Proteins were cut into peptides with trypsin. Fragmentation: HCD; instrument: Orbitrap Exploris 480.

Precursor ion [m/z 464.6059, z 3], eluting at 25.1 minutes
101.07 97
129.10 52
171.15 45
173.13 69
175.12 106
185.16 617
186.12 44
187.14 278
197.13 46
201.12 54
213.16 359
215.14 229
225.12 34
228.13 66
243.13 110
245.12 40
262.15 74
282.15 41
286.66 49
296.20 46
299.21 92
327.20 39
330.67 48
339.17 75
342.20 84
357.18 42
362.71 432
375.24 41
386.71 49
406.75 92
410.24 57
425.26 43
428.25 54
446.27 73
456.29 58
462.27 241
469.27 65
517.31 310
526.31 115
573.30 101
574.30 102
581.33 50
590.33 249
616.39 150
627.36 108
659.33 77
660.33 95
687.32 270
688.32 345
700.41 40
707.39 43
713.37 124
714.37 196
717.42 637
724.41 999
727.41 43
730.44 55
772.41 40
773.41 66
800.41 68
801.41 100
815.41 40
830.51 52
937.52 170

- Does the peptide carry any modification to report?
  No, none to report.

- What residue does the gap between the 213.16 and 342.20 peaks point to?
  Here the gap is 129.04, a match for glutamate (E) with its residue mass of 129.04.

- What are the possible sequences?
  VLELGGVPTTHIR (very high)

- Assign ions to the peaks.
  [(175.12, "y1"), (185.16, "a2"), (213.16, "b2"), (228.13, "internal-LGG"), (327.20, "internal-LGGV"), (342.20, "b3"), (357.18, "internal-ELGG"), (362.71, "y6++"), (425.26, "y3"), (469.27, "y9++"), (526.31, "y4"), (581.33, "y11-H2O++"), (590.33, "y11++"), (627.36, "y5"), (707.39, "y6-NH3"), (724.41, "y6"), (937.52, "y9")]
Probable co-eluting peptide: GWRDTAIQSLSR (3+, m/z 463.91): y2 262.15, y3 375.24, y4 462.27, b6 687.32, b7 800.41